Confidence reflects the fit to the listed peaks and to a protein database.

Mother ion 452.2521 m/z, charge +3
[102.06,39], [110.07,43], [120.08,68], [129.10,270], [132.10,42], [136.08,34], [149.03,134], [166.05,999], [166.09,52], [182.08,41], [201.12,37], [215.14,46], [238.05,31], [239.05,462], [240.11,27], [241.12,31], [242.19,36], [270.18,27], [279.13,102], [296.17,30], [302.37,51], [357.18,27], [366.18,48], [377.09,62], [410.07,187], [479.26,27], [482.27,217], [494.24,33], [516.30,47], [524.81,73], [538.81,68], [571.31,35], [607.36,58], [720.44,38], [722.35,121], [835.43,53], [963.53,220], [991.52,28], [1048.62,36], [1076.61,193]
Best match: LKLDHLGADLIM(ox), confident, 99%
Mods: oxidation on M12
Calculated mass: 1353.7326 Da
Backbone bonds with an ion: 6 of 11
Organism: Legionella pneumophila
Peak identities:
| m/z | ion |
|---|---|
| 166.05 | y1 |
| 279.13 | y2 |
| 242.19 | b2 |
| 607.36 | b5 |
| 720.44 | b6 |
| 963.53 | b9 |
| 482.27 | b9++ |
| 1076.61 | b10 |
| 538.81 | b10++ |
| 102.06 | y1-CH4SO |
| 215.14 | y2-CH4SO |
| 571.31 | y6-CH4SO |
| 1048.62 | a10 |
| 357.18 | internal LGAD |
| 366.18 | internal LDH |
| 479.26 | internal LDHL |
| 110.07 | imm H |

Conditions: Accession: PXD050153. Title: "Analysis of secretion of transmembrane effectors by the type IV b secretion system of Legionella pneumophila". Sample source (organism): Legionella pneumophila. The digesting enzyme was trypsin. Tandem mass spectra were obtained on Q Exactive by means of HCD fragmentation.